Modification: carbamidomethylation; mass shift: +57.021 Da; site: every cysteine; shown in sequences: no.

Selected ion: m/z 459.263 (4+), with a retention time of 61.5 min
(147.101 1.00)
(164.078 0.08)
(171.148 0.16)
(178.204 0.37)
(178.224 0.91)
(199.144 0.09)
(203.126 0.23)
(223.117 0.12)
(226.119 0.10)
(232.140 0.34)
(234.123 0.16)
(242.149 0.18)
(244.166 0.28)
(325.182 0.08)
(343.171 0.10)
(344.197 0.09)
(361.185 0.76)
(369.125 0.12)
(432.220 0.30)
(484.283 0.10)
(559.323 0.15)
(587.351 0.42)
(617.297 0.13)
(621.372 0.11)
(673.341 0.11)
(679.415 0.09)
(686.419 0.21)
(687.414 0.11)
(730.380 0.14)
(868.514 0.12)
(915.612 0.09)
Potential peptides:
1. LQK(gg)LGITHVLNAAEGR | confident, 99%
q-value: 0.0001; Protein: Dual specificity protein phosphatase 3 (DUSP3, P51452); Position in protein: 51-66; Measured neutral mass: 1833.023 Da; Residues whose order the peaks leave open: L1-Q2, L4-T7, H8-V9, N11-A12, G15-R16
Ions assigned:
(147.101 1.00) <?>
(164.078 0.08) <?>
(171.148 0.16) <?>
(178.204 0.37) <?>
(178.224 0.91) <?>
(199.144 0.09) <?>
(203.126 0.23) <?>
(223.117 0.12) <?>
(226.119 0.10) <?>
(232.140 0.34) <y2>
(234.123 0.16) <?>
(242.149 0.18) <b2>
(244.166 0.28) <?>
(325.182 0.08) <?>
(343.171 0.10) <y3-18>
(344.197 0.09) <?>
(361.185 0.76) <y3>
(369.125 0.12) <?>
(432.220 0.30) <y4>
(484.283 0.10) <b3>
(559.323 0.15) <?>
(587.351 0.42) <?>
(617.297 0.13) <y6>
(621.372 0.11) <?>
(673.341 0.11) <?>
(679.415 0.09) <?>
(686.419 0.21) <?>
(687.414 0.11) <?>
(730.380 0.14) <y7>
(868.514 0.12) <b7>
(915.612 0.09) <?>

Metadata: Sample species: Homo sapiens. Sample details: strain: HEK293T; material: cells; extract: K-ε-GG ubiquitin remnant peptide enrichment. The proteins were cleaved with trypsin. The instrument was Orbitrap Fusion Lumos, and the fragmentation method was HCD.